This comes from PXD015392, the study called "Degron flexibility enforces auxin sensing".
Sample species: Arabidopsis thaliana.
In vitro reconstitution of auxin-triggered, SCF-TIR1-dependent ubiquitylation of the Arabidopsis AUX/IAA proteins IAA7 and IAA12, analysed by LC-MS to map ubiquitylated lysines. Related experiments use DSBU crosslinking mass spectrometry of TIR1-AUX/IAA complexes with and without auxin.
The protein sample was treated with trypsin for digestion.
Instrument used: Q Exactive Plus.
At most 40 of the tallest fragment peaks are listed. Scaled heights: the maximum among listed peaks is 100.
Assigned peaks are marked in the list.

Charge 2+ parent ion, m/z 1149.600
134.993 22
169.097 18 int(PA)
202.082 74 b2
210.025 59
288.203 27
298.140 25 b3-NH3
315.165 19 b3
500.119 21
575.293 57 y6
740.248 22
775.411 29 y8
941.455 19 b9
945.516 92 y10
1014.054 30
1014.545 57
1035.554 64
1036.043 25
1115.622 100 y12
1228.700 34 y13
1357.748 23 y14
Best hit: SNLPAESELELGLGLSLGGGAWK
Assignment confidence: probable, 90%
Mods: none
Elemental formula: C102H164N26O34
Monoisotopic mass: 2297.1903 Da
Cleavages seen: 8 of 22
Measured neutral mass: 2297.185 Da
Stretches of unproven order: S1-N2, P4-L9, G12-L13, G14-L15, S16-L17, G18-K23